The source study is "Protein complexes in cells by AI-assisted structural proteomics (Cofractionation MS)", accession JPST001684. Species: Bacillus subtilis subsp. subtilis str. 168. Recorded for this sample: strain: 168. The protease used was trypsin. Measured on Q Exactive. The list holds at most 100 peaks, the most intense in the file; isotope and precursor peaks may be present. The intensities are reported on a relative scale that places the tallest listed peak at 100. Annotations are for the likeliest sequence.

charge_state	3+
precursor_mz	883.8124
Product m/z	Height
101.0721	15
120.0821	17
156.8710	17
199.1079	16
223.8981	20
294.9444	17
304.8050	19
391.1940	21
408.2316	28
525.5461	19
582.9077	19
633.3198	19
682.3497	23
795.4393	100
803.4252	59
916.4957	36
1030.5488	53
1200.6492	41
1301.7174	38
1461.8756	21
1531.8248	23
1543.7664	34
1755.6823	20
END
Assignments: y(3) +SER 391.19, y(5) +EL 633.32, y(7) +AV 803.43, y(8) +L 916.50, y(9) +N 1030.55, y(11) +GL 1200.65, y(12) +T 1301.72, b(6) 682.35, b(7) +L 795.44, int PT 199.11, immonium Q 101.07
Rank 1: ERPDAILPTLGGQTGLNLAVELSER
Confidence: 0.90
Molecular formula: C114H193N33O39; Monoisotopic mass: 2648.4133 Da; Mass error: +0.8 ppm; Intensity explained: 62%; Cleavages seen: 9 of 24; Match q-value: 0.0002; Precursor neutral mass: 2648.415 Da; Residues whose order the peaks leave open: E1-I6, P8-Q13, G15-L16, A19-V20, E21-L22, S23-R25